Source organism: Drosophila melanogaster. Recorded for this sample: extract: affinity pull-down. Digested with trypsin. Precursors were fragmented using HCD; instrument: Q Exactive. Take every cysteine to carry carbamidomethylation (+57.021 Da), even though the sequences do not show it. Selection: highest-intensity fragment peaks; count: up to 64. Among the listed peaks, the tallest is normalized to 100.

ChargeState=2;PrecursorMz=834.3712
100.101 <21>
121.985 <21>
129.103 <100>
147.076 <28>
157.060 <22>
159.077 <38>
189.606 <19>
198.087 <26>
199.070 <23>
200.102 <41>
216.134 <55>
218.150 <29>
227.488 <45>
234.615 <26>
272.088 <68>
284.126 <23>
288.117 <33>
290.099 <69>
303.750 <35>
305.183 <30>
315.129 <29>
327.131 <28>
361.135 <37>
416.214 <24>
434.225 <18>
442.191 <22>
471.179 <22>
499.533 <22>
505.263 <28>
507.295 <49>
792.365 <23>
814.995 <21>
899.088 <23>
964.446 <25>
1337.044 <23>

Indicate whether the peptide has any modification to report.
No, none to report.

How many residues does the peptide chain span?
Peptide length = 17 residues.

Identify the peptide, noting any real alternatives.
SSDAQSQATASEAESKA
ID confidence: 99%
Next best: -

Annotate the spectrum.
290.10 b3; 272.09 b3-H2O; 361.14 b4; 288.12 internal ASE; 305.18 y3; 315.13 internal DAQ; 218.15 y2; 147.08 a2; 505.26 y5; 964.45 y10; 416.21 y4-H2O; 792.37 y8; 157.06 b2-H2O; 471.18 b5-H2O; 434.23 y4

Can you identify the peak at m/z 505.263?
m/z 505.263: y5, the last 5 residues (AESKA), charge 1+.

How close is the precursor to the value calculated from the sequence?
The calculated m/z comes out at 834.3714, for an error of -0.2 ppm.